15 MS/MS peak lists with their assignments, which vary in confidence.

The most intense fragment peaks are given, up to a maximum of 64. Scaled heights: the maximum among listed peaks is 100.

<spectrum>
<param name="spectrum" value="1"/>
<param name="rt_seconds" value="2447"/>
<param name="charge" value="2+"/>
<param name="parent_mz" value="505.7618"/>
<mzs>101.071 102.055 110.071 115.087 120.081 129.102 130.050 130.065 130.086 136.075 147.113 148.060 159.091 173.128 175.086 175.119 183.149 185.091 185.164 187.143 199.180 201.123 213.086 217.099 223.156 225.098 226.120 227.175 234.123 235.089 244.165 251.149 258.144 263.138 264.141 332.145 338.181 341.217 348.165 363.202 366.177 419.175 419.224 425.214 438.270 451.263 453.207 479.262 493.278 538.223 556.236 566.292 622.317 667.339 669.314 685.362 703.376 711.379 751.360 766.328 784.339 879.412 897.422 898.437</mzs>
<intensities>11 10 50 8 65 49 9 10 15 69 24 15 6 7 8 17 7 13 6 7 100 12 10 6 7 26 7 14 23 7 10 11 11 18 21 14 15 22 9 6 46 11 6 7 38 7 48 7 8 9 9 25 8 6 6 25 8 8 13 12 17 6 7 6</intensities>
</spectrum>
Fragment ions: [(148.060, "y1"), (235.089, "y2"), (332.145, "y3"), (419.175, "y4"), (556.236, "y5"), (669.314, "y6"), (784.339, "y7"), (897.422, "y8"), (227.175, "b2"), (130.050, "y1-H2O"), (538.223, "y5-H2O"), (766.328, "y7-H2O"), (879.412, "y8-H2O"), (199.180, "a2"), (338.181, "int LHS"), (366.177, "int DLH"), (453.207, "int DLHS"), (479.262, "int IDLH"), (102.055, "imm. E"), (110.071, "imm. H")]
Peptide call: IIDLHSPSE (99%)

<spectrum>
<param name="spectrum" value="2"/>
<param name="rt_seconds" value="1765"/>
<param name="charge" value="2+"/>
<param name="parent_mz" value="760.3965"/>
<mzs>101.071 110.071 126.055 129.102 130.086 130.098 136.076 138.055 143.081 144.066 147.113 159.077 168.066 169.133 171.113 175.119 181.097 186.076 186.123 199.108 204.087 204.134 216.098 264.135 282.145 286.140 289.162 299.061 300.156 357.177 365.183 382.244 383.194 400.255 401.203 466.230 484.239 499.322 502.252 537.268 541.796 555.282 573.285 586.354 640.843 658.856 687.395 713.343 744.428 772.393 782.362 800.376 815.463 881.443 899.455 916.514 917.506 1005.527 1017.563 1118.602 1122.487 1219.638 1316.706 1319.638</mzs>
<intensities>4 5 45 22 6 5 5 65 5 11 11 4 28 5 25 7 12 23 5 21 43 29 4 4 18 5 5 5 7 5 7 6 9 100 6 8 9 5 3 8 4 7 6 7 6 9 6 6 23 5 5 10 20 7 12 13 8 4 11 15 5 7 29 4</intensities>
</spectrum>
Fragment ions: [(175.119, "y1"), (289.162, "y3"), (1005.527, "y11"), (1319.638, "y15")]
Peptide call: KAEGGATSAVVTSAGGR at M+1 (55%)

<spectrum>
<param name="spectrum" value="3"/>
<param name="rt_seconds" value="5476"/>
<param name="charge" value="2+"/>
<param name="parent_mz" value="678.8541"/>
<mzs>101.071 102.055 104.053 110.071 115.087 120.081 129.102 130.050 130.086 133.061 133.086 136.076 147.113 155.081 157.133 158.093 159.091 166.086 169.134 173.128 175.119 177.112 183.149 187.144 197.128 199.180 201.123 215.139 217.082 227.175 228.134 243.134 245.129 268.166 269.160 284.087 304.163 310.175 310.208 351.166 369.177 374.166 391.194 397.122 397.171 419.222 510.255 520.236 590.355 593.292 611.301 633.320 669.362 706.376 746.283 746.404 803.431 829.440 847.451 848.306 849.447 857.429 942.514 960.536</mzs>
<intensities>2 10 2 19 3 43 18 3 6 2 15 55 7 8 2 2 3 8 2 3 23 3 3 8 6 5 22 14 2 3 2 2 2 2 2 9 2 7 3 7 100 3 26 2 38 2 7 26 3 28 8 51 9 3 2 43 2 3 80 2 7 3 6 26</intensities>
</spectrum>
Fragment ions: [(175.119, "y1"), (304.163, "y2"), (391.194, "y3"), (520.236, "y4"), (633.320, "y5"), (746.404, "y6"), (847.451, "y7"), (960.536, "y8"), (284.087, "b3"), (397.171, "b4"), (510.255, "b5"), (611.301, "b6"), (158.093, "y1-NH3"), (374.166, "y3-NH3"), (829.440, "y7-H2O"), (593.292, "b6-H2O"), (706.376, "b7-H2O"), (102.055, "a1"), (369.177, "a4"), (187.144, "int LT-CO"), (197.128, "int LT-H2O"), (199.180, "int IL-CO"), (215.139, "int LT"), (217.082, "int ES"), (227.175, "int IL"), (243.134, "int LE")]
Peptide call: EGD[Dehydrated]ILTLLESER (80%) / E[Dehydrated]GDILTLLESER (5%)
The fragments leave the site open.

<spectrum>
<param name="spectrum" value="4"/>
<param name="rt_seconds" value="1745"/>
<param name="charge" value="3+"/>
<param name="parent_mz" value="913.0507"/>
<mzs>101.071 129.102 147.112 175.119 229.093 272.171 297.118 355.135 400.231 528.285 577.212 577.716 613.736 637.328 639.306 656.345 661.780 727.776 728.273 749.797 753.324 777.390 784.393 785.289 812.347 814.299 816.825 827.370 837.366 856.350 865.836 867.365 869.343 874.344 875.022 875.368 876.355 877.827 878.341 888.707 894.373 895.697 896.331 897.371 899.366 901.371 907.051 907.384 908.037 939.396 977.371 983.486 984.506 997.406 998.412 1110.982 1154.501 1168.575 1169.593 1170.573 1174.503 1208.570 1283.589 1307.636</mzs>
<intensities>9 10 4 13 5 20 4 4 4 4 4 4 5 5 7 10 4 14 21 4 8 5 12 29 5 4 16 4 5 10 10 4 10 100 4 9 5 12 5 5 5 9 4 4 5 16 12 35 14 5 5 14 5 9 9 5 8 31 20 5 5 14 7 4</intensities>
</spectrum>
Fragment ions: [(175.119, "y1"), (272.171, "y2"), (400.231, "y3"), (528.285, "y4"), (656.345, "y5"), (784.393, "y6"), (983.486, "y8"), (1168.575, "y10"), (1283.589, "y11"), (997.406, "y17 2+"), (1110.982, "y19 2+"), (1154.501, "y20 2+"), (229.093, "b4"), (1174.503, "y21-NH3 2+"), (355.135, "b6-H2O"), (907.051, "precursor-H2O 3+"), (907.384, "precursor-NH3 3+"), (101.071, "imm. Q")]
Peptide call: GGGGGSGSNLNEQTAEDGQAQQQQQPR + a calcium ion in place of two protons (+37.947 Da) (site open) (90%)

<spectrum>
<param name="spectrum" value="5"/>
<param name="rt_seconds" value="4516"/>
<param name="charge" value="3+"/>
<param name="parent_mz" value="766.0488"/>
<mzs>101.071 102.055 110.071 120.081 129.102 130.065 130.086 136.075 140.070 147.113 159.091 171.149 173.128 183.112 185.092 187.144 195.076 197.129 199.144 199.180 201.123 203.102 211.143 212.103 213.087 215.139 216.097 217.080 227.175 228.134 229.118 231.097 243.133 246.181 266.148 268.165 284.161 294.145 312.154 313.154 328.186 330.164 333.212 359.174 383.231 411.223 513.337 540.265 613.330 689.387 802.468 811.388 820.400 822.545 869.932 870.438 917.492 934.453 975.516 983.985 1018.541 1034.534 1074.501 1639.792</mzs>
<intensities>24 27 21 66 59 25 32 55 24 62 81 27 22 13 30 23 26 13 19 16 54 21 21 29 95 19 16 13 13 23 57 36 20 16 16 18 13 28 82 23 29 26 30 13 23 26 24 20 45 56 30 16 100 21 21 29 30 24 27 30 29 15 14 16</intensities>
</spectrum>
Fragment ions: none made
Peptide call: not identified

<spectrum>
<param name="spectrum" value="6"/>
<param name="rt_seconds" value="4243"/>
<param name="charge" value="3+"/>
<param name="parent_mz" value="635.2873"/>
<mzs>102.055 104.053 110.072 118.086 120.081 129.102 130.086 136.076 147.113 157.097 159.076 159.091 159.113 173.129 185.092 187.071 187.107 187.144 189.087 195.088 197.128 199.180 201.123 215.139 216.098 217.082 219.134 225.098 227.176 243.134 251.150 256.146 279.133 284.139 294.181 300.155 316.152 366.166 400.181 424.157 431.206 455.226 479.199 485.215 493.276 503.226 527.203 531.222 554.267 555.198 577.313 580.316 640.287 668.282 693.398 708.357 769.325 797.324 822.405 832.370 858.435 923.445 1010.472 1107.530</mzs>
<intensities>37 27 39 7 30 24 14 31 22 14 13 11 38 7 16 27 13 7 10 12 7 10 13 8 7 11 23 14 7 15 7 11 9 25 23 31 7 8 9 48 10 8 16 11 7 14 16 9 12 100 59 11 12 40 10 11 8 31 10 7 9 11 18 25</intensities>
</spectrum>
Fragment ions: [(147.113, "y1"), (294.181, "y2"), (577.313, "y4"), (708.357, "y5"), (923.445, "y7"), (1010.472, "y8"), (1107.530, "y9"), (554.267, "y9 2+"), (195.088, "b2"), (424.157, "b4"), (555.198, "b5"), (668.282, "b6"), (797.324, "b7"), (129.102, "y1-H2O"), (130.086, "y1-NH3"), (527.203, "a5"), (640.287, "a6"), (769.325, "a7"), (157.097, "int PS-CO"), (185.092, "int PS"), (189.087, "int ST"), (215.139, "int LE-CO"), (216.098, "int TN"), (243.134, "int LE"), (256.146, "int PW-CO"), (284.139, "int PW"), (400.181, "int PSTN"), (431.206, "int PWF"), (531.222, "int PSTNM"), (102.055, "imm. E"), (104.053, "imm. M"), (110.072, "imm. H"), (120.081, "imm. F"), (159.091, "imm. W")]
Peptide call: HGDNMLEPSTNMPWFK (99%)

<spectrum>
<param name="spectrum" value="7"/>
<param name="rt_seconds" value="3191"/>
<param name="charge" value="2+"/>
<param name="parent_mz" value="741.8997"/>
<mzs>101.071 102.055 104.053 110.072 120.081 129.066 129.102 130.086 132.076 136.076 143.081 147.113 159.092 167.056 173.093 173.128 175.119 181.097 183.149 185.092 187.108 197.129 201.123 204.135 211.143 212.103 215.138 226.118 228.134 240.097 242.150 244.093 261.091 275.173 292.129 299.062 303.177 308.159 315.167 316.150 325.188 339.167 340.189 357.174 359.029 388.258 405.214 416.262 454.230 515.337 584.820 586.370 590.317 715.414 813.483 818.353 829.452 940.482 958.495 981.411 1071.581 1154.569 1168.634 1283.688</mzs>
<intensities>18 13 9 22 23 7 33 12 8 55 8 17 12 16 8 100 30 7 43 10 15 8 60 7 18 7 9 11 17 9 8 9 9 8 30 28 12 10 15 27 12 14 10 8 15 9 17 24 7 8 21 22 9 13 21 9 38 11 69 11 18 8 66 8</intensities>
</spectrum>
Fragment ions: [(175.119, "y1"), (303.177, "y2"), (416.262, "y3"), (586.370, "y5"), (715.414, "y6"), (829.452, "y7"), (958.495, "y8"), (1071.581, "y9"), (1168.634, "y10"), (584.820, "y10 2+"), (201.123, "b2"), (315.167, "b3"), (940.482, "y8-H2O"), (173.128, "a2"), (183.149, "int PI-CO"), (211.143, "int PI"), (212.103, "int NP"), (228.134, "int LN"), (242.150, "int LQ"), (244.093, "int EN"), (325.188, "int LNP"), (339.167, "int IEN-H2O"), (340.189, "int PIE"), (357.174, "int IEN"), (454.230, "int NPIE"), (101.071, "imm. Q"), (102.055, "imm. E")]
Peptide call: SLNPIENEAVLQR (99%)

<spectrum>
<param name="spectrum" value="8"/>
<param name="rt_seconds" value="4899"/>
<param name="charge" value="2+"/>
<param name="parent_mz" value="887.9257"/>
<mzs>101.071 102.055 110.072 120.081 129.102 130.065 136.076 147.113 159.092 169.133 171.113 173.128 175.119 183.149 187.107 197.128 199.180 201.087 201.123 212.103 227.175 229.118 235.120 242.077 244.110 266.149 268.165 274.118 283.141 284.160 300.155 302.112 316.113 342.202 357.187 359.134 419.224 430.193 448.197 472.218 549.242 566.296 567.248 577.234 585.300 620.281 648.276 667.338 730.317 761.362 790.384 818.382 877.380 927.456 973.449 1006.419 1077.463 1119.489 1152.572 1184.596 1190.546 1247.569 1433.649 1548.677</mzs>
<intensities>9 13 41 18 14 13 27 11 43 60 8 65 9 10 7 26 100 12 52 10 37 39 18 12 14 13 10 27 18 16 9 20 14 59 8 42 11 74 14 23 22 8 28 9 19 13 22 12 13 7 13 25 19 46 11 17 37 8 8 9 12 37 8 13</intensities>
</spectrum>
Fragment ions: [(430.193, "y4"), (567.248, "y5"), (730.317, "y6"), (877.380, "y7"), (1006.419, "y8"), (1077.463, "y9"), (1190.546, "y10"), (1247.569, "y11"), (1433.649, "y12"), (1548.677, "y13"), (227.175, "b2"), (342.202, "b3"), (585.300, "b5"), (316.113, "y3-NH3"), (549.242, "y5-H2O"), (199.180, "a2"), (171.113, "int GL"), (201.087, "int AE"), (201.123, "int ID-CO"), (229.118, "int ID"), (235.120, "int HP"), (244.110, "int WG"), (274.118, "int DW-CO"), (283.141, "int PGQ"), (302.112, "int DW"), (359.134, "int DWG"), (448.197, "int FYH"), (472.218, "int IDWG"), (101.071, "imm. Q"), (102.055, "imm. E"), (110.072, "imm. H"), (120.081, "imm. F"), (136.076, "imm. Y"), (159.092, "imm. W")]
Peptide call: LIDWGLAEFYHPGQE (99%)

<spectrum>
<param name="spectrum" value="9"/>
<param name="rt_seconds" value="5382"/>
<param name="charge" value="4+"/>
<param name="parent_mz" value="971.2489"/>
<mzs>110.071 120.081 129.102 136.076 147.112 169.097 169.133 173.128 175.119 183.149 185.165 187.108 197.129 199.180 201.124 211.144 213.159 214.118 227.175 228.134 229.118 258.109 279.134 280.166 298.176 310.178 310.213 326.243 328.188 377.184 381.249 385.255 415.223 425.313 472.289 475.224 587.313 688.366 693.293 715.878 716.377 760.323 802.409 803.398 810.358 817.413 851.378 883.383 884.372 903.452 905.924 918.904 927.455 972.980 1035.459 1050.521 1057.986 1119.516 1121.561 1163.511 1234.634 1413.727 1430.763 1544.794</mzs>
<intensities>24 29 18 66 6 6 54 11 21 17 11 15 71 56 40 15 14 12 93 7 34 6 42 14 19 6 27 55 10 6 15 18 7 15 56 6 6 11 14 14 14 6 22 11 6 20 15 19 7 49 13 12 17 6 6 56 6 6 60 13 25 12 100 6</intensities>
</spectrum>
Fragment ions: [(175.119, "y1"), (385.255, "y3"), (472.289, "y4"), (587.313, "y5"), (688.366, "y6"), (802.409, "y7"), (903.452, "y8"), (1050.521, "y9"), (1121.561, "y10"), (1234.634, "y11"), (1430.763, "y13"), (227.175, "b2"), (326.243, "b3"), (425.313, "b4"), (228.134, "y4-NH3 2+"), (972.980, "b18-NH3 2+"), (199.180, "a2"), (169.133, "int PV-CO"), (173.128, "int VT-CO"), (183.149, "int PI-CO"), (185.165, "int LV-CO"), (197.129, "int PV"), (201.124, "int VT"), (211.144, "int PI"), (213.159, "int LV"), (214.118, "int VN"), (280.166, "int SPL-H2O"), (298.176, "int SPL"), (310.213, "int IPV"), (377.184, "int YVN"), (381.249, "int PVIA"), (693.293, "int PNTDHQ"), (110.071, "imm. H"), (120.081, "imm. F"), (136.076, "imm. Y")]
Peptide call: LLVVTDPNTDHQPIMEASYVNIPVIAFTNTDSPLR at M+1 (35%) / LLVVTDPN[Deamidated]TDHQPIMEASYVNIPVIAFTNTDSPLR (35%) / LLVVTDPNTDHQPIMEASYVN[Deamidated]IPVIAFTNTDSPLR (5%)

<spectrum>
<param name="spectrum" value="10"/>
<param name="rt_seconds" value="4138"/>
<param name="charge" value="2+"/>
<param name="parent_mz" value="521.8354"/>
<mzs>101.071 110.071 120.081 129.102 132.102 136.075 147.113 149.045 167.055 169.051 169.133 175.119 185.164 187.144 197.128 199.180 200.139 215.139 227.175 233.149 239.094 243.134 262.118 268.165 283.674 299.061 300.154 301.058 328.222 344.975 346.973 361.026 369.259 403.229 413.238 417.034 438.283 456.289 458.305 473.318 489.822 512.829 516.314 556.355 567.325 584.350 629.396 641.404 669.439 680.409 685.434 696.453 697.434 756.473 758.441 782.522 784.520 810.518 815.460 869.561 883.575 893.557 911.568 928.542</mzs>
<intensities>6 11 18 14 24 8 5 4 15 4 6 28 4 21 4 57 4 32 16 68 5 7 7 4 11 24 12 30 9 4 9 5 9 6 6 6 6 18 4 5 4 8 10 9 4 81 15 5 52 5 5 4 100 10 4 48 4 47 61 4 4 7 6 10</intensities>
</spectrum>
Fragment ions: [(132.102, "y1"), (233.149, "y2"), (369.259, "b3"), (456.289, "b4"), (584.350, "b5"), (697.434, "b6"), (810.518, "b7"), (911.568, "b8"), (215.139, "y2-H2O"), (328.222, "y3-H2O"), (438.283, "b4-H2O"), (567.325, "b5-NH3"), (283.674, "b5-H2O 2+"), (680.409, "b6-NH3"), (893.557, "b8-H2O"), (556.355, "a5"), (669.439, "a6"), (782.522, "a7"), (883.575, "a8"), (512.829, "precursor-H2O 2+"), (199.180, "int LL-CO"), (227.175, "int LL"), (101.071, "imm. Q")]
Peptide call: RIVSQLLTL (99%)

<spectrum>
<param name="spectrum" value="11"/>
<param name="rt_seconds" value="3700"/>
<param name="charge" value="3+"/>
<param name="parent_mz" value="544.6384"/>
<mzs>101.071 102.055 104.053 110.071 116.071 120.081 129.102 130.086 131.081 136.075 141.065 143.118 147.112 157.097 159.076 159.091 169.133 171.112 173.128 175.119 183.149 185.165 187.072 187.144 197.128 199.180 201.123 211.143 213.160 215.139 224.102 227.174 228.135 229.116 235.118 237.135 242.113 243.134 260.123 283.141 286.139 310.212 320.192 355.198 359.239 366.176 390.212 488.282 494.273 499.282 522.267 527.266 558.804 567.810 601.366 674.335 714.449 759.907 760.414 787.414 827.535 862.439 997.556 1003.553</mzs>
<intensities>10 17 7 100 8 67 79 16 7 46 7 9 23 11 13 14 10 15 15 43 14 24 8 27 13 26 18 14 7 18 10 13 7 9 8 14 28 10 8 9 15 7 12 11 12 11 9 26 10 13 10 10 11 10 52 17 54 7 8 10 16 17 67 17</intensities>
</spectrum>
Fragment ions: [(175.119, "y1"), (390.212, "y3"), (527.266, "y4"), (674.335, "y5"), (787.414, "y6"), (997.556, "y8"), (499.282, "y8 2+"), (567.810, "y9 2+"), (759.907, "y13 2+"), (171.112, "b2"), (558.804, "y9-H2O 2+"), (143.118, "a2"), (286.139, "int GVE"), (366.176, "int EVH"), (102.055, "imm. E"), (110.071, "imm. H"), (120.081, "imm. F"), (760.414, "y13 2+ isotope")]
Peptide call: LGVEVHPLIFHTNR (99%)

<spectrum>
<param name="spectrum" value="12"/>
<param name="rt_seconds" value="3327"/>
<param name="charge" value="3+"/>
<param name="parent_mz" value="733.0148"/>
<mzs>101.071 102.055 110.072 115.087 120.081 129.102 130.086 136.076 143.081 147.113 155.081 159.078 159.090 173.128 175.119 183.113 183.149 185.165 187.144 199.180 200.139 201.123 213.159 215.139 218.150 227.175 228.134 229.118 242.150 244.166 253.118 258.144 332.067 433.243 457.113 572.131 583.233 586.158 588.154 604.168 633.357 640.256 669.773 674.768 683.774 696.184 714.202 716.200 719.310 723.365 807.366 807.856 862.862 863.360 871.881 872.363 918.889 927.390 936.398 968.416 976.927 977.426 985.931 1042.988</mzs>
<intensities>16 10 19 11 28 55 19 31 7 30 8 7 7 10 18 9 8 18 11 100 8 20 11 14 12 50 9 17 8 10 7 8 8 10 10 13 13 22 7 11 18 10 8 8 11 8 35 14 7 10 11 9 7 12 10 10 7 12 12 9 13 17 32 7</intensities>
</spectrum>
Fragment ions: [(147.113, "y1"), (218.150, "y2"), (433.243, "y4"), (633.357, "y6"), (807.366, "y15 2+"), (871.881, "y16 2+"), (936.398, "y17 2+"), (985.931, "y18 2+"), (227.175, "b2"), (129.102, "y1-H2O"), (130.086, "y1-NH3"), (200.139, "y2-H2O"), (201.123, "y2-NH3"), (863.360, "y16-NH3 2+"), (927.390, "y17-H2O 2+"), (976.927, "y18-H2O 2+"), (977.426, "y18-NH3 2+"), (199.180, "a2"), (101.071, "imm. Q"), (102.055, "imm. E")]
Peptide call: LIVEEAQNDDNSVVSLSQAK with a calcium ion in place of two protons (+37.947 Da) (unlocalised) (40%)

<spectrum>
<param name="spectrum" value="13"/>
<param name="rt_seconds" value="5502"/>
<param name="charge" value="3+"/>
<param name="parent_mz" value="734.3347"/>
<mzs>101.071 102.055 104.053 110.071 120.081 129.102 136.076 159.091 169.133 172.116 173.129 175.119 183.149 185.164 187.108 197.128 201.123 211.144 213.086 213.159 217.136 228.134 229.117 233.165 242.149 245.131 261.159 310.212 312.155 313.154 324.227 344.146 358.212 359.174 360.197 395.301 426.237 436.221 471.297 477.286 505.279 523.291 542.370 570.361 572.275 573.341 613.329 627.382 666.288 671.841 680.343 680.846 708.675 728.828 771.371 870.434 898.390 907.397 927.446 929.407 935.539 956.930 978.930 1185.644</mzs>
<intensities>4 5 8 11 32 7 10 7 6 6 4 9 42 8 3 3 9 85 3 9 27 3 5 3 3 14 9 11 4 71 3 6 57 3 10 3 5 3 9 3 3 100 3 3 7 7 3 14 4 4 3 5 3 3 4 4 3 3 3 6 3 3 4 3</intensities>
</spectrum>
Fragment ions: none made
Peptide call: none found

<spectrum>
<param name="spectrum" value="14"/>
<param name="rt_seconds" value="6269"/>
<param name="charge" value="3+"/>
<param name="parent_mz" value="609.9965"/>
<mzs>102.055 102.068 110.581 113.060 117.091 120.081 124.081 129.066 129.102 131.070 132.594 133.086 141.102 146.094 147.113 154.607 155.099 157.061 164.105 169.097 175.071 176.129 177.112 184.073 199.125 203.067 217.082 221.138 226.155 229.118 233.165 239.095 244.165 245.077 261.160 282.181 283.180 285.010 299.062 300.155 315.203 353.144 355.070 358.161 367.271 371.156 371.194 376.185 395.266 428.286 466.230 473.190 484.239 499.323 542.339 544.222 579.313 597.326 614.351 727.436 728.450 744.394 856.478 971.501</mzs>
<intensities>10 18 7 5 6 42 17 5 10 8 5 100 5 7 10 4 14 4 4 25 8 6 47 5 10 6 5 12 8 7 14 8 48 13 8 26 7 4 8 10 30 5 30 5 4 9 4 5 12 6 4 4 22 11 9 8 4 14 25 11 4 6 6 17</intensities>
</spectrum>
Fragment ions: [(147.113, "y1"), (244.165, "y2"), (315.203, "y3"), (428.286, "y4"), (499.323, "y5"), (614.351, "y6"), (727.436, "y7"), (856.478, "y8"), (971.501, "y9"), (203.067, "b2"), (371.156, "b4"), (484.239, "b5"), (597.326, "b6"), (744.394, "b7"), (129.102, "y1-H2O"), (226.155, "y2-H2O"), (353.144, "b4-H2O"), (466.230, "b5-H2O"), (579.313, "b6-H2O"), (175.071, "a2"), (282.181, "int PAI"), (300.155, "int IDA"), (358.161, "int IDE"), (371.194, "int DAIA"), (376.185, "int FID"), (395.266, "int PAII"), (473.190, "int DEID"), (102.055, "imm. E"), (120.081, "imm. F")]
Peptide call: N[Deamidated]SPAIIFIDEIDAIAPK (98%)

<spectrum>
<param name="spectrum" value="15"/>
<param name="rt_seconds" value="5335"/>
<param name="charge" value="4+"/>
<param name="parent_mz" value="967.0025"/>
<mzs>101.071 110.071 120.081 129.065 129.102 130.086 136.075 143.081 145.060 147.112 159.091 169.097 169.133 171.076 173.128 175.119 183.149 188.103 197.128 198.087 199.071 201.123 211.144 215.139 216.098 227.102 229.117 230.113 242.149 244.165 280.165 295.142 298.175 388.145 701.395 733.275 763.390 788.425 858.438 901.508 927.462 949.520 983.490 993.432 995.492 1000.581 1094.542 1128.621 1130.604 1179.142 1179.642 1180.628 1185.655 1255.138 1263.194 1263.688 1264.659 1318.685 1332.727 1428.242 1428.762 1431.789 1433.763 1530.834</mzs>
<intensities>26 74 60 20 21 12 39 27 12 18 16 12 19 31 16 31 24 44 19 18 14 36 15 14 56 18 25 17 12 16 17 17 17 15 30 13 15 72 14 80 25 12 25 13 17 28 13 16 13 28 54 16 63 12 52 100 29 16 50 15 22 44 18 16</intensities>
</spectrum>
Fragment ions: [(175.119, "y1"), (701.395, "y6"), (788.425, "y7"), (901.508, "y8"), (1000.581, "y9"), (1128.621, "y10"), (1185.655, "y11"), (1332.727, "y12"), (1431.789, "y13"), (1530.834, "y14"), (1130.604, "y20 2+"), (1179.142, "y21 2+"), (1263.194, "y23 2+"), (1428.242, "y26 2+"), (216.098, "b2"), (388.145, "b4"), (1318.685, "y24-NH3 2+"), (198.087, "b2-H2O"), (199.071, "b2-NH3"), (733.275, "b7-NH3"), (993.432, "b9-NH3"), (188.103, "a2"), (145.060, "int GS"), (169.097, "int PA"), (173.128, "int IS-CO"), (197.128, "int IT-H2O"), (201.123, "int IS"), (215.139, "int IT"), (229.117, "int LD"), (230.113, "int TQ"), (295.142, "int FF"), (101.071, "imm. Q"), (110.071, "imm. H"), (120.081, "imm. F"), (1179.642, "y21 2+ isotope"), (1263.688, "y23 2+ isotope")]
Peptide call: NTN[Deamidated]GSQFFITTQPAPHLDNIHVVFGQVISGQELVR (65%) / NTNGSQFFITTQPAPHLDNIHVVFGQVISGQELVR at M+1 (20%)
A deamidated peptide is hard to tell from a heavier isotope of the unmodified one.

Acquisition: The sample derives from Drosophila melanogaster. Protease used: trypsin. Note that the data were acquired on Q Exactive with HCD fragmentation.